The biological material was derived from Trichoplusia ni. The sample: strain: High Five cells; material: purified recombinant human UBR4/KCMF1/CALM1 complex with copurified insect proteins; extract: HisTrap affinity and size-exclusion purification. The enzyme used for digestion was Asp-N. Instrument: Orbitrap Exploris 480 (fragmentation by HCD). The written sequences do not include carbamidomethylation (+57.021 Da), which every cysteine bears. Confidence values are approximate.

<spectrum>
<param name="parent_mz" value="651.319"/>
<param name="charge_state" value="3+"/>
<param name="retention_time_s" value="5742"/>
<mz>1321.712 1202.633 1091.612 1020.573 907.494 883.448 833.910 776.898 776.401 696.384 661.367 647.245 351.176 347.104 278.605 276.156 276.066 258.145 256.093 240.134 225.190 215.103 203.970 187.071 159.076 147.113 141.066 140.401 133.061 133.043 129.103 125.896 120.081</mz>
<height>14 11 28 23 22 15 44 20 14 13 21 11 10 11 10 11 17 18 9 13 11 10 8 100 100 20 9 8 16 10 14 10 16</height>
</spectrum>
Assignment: DAVDCATQALEKFNIEK
Estimated confidence: secure
PTMs: only the fixed ones | Cleavages seen: 9 of 16 | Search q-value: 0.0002 | Protein match: Dynein light chain (LOC113495657, A0A7E5VPP9) | Protein positions: 51-67 | Species: Trichoplusia ni | Neutral mass: 1950.935 Da | Stretches of unproven order: D1-A2, A6-Q8, E11-I15
Fragment matches: 147.113 is y1, 276.156 is y2, 907.494 is y7, 1020.573 is y8, 1091.612 is y9, 696.384 is y12^2+, 776.401 is y13^2+, 833.910 is y14^2+, 883.448 is y15^2+, 187.071 is b2, 129.103 is y1-H2O, 1202.633 is y10-NH3, 159.076 is a2, 258.145 is a3, 215.103 is VD internal, 276.066 is DC internal, 347.104 is DCA internal, 120.081 is immonium F, 133.043 is immonium C(cam), 776.898 is y13^2+ 13C